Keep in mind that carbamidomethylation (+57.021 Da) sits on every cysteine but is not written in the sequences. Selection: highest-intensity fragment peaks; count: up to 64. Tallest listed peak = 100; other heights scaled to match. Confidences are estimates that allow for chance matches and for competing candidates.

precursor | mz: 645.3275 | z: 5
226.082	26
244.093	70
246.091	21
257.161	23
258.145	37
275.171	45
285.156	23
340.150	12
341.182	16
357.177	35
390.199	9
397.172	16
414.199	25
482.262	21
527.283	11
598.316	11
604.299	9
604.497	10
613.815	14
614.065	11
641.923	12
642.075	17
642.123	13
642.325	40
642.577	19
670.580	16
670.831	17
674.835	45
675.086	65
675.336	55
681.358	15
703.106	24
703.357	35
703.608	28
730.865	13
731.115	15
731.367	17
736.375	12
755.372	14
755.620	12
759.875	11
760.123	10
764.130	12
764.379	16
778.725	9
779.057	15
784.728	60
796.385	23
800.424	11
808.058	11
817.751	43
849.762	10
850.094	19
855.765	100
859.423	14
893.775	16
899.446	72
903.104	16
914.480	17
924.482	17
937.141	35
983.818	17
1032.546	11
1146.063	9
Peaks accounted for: 275.171 y2 +QK; 390.199 y3 +D; 681.358 y5 +YK; 341.182 y5^2; 796.385 y6 +D; 924.482 y7 +K; 598.316 y10^2 +ASI; 736.375 y12^2 +FE; 800.424 y13^2 +K; 914.480 y15^2 +LD; 1032.546 y17^2 +HV; 784.728 y19^3 +CQ; 817.751 y20^3 +V; 855.765 y21^3 +N; 899.446 y22^3 +M; 937.141 y23^3 +L; 285.156 b3 +GLN; 414.199 b4 +E; 527.283 b5 +L; 258.145 y2-17; 397.172 b4-17; 257.161 a3; 641.923 precursor-17^5; 226.082 internal NE-18; 244.093 internal NE; 246.091 internal MN; 357.177 internal LNE; 642.123 precursor-17^5 isotope; 642.325 precursor-17^5 2nd isotope
Best hit: GLNELMNVCQHVLDKFEASIKDYKDQK, probability 0.99
Modifications: only the fixed ones
Formula: C140H224N38O45S2
Calculated monoisotopic mass: 3221.5849 Da
Intensity explained: 56%
Species: Homo sapiens
Observed mass: 3221.601 Da
Order not fixed by the main ion series: G1-N3, C9-Q10, H11-V12, L13-D14, F16-E17, A18-I20, Y23-K24, Q26-K27

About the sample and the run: Species: Homo sapiens. Experimental condition: strain: HEK293T; material: cells; treatment: control immunoprecipitation. The peptides result from digestion with trypsin. The peptide ions were fragmented by HCD.